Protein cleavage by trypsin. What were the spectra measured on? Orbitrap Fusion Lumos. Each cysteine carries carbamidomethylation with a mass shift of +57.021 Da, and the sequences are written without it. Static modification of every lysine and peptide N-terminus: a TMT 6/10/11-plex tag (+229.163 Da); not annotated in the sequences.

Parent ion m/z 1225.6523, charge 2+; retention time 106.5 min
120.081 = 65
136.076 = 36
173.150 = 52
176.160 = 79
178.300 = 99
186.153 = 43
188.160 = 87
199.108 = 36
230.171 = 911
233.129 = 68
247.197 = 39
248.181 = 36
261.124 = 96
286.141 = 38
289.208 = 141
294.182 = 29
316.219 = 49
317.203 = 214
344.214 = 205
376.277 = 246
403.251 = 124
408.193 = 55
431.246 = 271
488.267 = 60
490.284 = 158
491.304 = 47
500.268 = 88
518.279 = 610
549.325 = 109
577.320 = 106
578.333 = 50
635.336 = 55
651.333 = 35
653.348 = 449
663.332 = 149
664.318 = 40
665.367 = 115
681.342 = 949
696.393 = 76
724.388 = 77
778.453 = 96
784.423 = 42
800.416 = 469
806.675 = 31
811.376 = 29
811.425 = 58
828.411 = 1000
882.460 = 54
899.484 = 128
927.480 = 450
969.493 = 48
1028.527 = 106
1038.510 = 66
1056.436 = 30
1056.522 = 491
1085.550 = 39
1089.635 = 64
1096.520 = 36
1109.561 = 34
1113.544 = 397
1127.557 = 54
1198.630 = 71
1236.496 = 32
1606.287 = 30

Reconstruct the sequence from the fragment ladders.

Neutral mass 2449.290 Da (precursor m/z 1225.6523, 2+).

From a start of water plus a proton (19.018), the y ions read from the C-terminal end:
y1 376.277: +357.259 = K(+229.16)
y2 491.304: +115.027 = D
y3 578.333: +87.029 = S
y4 665.367: +87.034 = S
y5 778.453: +113.086 = L/I
y ion 1089.635: +311.182 = an unread stretch
What is left from the last y ion to MH+: 1360.66 = an unread stretch

b series from the N-terminal end, starting value H+ (1.007):
b1 317.203: +316.196 = S with the terminal +229.16
b3 577.320: +260.117 = a gap that may be L/I + M(+15.99), or P + Y (this step gives no order)
b4 724.388: +147.068 = F
b5 811.425: +87.037 = S
b6 882.460: +71.035 = A
b7 969.493: +87.033 = S
b8 1056.522: +87.029 = S
b9 1127.557: +71.035 = A

b 1127.557 plus y 1089.635 differs from the neutral mass plus two protons by 234.11 = a gap that may be A + Y, or F + S, or H + P (this step gives no order)

The steps fix S[260.117]FSASSA[234.11][311.182]LSSDK, where a mass stands for residues that they leave open. Mass does not tell L from I, so L stands for either.

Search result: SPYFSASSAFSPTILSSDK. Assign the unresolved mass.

- PY: calculated 260.116, observed 260.117
- FS: calculated 234.100, observed 234.11
- PTI: calculated 311.185, observed 311.182
Its calculated mass is 2449.278 Da, and the precursor gives 2449.290.

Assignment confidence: 99%
Peak identities:
whole tag: 230.171
b8: 1056.522
y1: 376.277
b1: 317.203
a1: 289.208
y4: 665.367
a3: 549.325
b3: 577.320
a8: 1028.527
y5: 778.453
b4: 724.388
a4: 696.393
b8-H2O: 1038.510
immonium F: 120.081
y8: 1089.635
b5: 811.425
PYF internal: 408.193
b6: 882.460
b9: 1127.557
y3: 578.333
b7: 969.493
y2: 491.304
SPT internal: 286.141
immonium Y: 136.076